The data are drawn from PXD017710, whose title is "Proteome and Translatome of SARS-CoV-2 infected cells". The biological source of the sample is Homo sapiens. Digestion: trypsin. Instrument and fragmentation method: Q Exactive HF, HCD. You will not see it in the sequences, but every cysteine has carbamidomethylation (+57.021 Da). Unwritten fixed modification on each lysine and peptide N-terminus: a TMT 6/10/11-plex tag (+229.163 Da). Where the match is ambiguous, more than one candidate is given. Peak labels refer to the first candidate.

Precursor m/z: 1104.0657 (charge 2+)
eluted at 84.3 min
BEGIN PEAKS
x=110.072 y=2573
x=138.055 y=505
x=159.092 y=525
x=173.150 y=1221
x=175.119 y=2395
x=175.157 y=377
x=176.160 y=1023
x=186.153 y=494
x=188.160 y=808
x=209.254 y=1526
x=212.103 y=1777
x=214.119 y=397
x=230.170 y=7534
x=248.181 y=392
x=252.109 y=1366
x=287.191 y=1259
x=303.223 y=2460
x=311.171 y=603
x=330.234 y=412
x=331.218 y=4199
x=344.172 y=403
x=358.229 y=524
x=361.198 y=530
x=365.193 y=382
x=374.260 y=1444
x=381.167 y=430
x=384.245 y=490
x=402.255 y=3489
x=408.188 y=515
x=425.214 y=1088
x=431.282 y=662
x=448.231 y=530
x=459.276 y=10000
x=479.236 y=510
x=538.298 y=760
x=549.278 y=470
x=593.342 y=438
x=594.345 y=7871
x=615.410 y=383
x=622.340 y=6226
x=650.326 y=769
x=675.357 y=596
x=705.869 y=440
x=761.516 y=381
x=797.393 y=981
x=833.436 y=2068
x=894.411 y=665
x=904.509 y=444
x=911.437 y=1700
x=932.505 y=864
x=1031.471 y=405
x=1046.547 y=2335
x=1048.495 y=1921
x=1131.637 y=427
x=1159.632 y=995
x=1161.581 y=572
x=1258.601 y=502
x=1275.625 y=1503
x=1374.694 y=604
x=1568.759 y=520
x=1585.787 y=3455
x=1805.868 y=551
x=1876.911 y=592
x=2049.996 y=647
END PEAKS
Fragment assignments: 175.119: y1 +R, 361.198: y2 +W, 448.231: y3 +S, 549.278: y4 +T, 650.326: y5 +T, 797.393: y6 +F, 911.437: y7 +N, 1048.495: y8 +H, 1161.581: y9 +I, 1275.625: y10 +N, 1374.694: y11 +V, 1585.787: y13 +PN, 1805.868: y15 +GY, 1876.911: y16 +A, 331.218: b1 +T, 402.255: b2 +A, 459.276: b3 +G, 622.340: b4 +Y, 833.436: b6 +PN, 932.505: b7 +V, 1046.547: b8 +N, 1159.632: b9 +I, 705.869: b11++ +HN, 344.172: y2-NH3, 894.411: y7-NH3, 1031.471: y8-NH3, 1258.601: y10-NH3, 1568.759: y13-NH3, 384.245: b2-H2O, 303.223: a1, 374.260: a2, 431.282: a3, 594.345: a4, 904.509: a7, 1131.637: a9, 212.103: int PN, 214.119: int NV, 252.109: int HN, 311.171: int PNV, 365.193: int NIH, 425.214: int PNVN, 479.236: int NIHN, 538.298: int PNVNI, 675.357: int PNVNIH, 110.072: Imm-H, 159.092: Imm-W, 230.170: whole tag
Peptide: TAGYPNVNIHNFTTSWR
Assignment confidence: very strong
Also possible: nothing close
Modifications: only the fixed ones; Elemental formula: C97[13C]4H148N27[15N]O28; Theoretical neutral mass: 2206.1122 Da; Mass error: +2.1 ppm; Share of listed intensity explained: 88%; Cleavages seen: 15 of 16; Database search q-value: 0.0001; From protein: Spectrin beta chain, non-erythrocytic 1 (SPTBN1, Q01082); Residues: 187-203; Protein's organism: Homo sapiens; Precursor neutral mass: 2206.117 Da; Residues the ladder does not order: P5-N6